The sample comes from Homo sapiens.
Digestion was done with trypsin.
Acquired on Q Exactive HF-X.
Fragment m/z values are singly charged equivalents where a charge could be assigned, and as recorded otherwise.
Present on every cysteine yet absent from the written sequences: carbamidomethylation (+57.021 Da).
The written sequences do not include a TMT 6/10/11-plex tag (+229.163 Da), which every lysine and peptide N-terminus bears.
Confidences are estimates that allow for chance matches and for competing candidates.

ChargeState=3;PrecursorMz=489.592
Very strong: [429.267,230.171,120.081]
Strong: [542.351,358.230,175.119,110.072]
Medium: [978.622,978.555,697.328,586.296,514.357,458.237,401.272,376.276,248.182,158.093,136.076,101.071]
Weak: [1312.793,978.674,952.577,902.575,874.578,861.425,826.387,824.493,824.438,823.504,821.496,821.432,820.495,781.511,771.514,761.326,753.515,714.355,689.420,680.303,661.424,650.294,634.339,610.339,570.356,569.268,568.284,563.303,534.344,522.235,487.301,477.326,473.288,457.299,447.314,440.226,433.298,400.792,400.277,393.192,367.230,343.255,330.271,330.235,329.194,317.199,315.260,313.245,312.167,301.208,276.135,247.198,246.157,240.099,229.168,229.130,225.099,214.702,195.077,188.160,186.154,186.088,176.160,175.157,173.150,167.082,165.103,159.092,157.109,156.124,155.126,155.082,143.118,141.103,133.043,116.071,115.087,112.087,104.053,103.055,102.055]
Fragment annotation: y1 +R 175.119, y2 +A 246.157, y3 +M[Oxidation] 393.192, y4 +E 522.235, y5 +Q 650.294, b1 +Q 358.230, b2 +A 429.267, b3 +L 542.351, b4 +F 689.420, y1-H2O 157.109, y1-NH3 158.093, y2-NH3 229.130, y3-CH4SO 329.194, y4-CH4SO 458.237, y5-CH4SO 586.296, y6-CH4SO 714.355, y6-NH3 761.326, y7-CH4SO 861.425, a1 330.235, a2 401.272, a3 514.357, a4 661.424, Q immonium 101.071, E immonium 102.055, M immonium 104.053, R-NH3 immonium 112.087, F immonium 120.081, whole tag 230.171
Possible identities:
1) QALFQQEM[Oxidation]AR (0.99)
PTMs: oxidation on M8 | Formula: C60[13C]4H104N17[15N]O19S | Calculated monoisotopic mass: 1465.7550 Da | Explained intensity: 58% | Bond coverage: 9 of 9 | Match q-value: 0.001 | Species: Homo sapiens | Neutral mass: 1465.754 Da | Stretches of unproven order: none